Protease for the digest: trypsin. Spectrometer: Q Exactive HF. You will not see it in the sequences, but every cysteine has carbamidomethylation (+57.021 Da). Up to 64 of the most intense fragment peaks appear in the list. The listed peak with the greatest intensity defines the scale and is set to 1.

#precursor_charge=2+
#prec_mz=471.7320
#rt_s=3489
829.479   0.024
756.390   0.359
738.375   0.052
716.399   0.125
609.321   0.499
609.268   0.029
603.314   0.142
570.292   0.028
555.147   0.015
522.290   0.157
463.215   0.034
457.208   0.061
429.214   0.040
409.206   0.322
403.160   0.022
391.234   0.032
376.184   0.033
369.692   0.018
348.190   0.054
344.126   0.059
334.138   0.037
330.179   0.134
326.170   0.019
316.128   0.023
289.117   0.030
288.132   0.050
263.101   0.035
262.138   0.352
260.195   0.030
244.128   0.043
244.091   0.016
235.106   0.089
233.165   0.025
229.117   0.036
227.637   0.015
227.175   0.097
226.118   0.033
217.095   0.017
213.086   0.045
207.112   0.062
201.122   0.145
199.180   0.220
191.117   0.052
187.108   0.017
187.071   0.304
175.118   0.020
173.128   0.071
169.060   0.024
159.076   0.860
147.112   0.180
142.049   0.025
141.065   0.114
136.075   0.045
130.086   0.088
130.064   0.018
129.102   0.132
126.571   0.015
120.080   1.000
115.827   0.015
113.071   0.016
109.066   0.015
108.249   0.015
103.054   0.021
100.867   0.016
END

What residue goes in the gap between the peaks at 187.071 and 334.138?
gap=147.067; residue=phenylalanine (F); residue mass=147.068

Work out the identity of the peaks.
m/z 147.112: y1 +K
m/z 262.138: y2 +D
m/z 409.206: y3 +F
m/z 522.290: y4 +L
m/z 609.321: y5 +S
m/z 756.390: y6 +F
m/z 187.071: b2 +DA
m/z 334.138: b3 +F
m/z 129.102: y1-H2O
m/z 130.086: y1-NH3
m/z 244.128: y2-H2O
m/z 738.375: y6-H2O
m/z 369.692: y6-H2O++
m/z 169.060: b2-H2O
m/z 316.128: b3-H2O
m/z 403.160: b4-H2O
m/z 159.076: a2
m/z 463.215: parent-NH3++
m/z 173.128: int(SL-CO)
m/z 201.122: int(SL)
m/z 207.112: int(FS-CO)
m/z 217.095: int(FS-H2O)
m/z 235.106: int(FS)
m/z 263.101: int(FD)
m/z 330.179: int(FSL-H2O)
m/z 348.190: int(FSL)
m/z 376.184: int(LFD)
m/z 120.080: immonium F

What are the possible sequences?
{"DAFSLFDK": "very high, 99%"}

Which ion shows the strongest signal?
m/z: 120.080 | Ion: immonium F | Description: the immonium ion of phenylalanine

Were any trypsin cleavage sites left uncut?
No missed sites.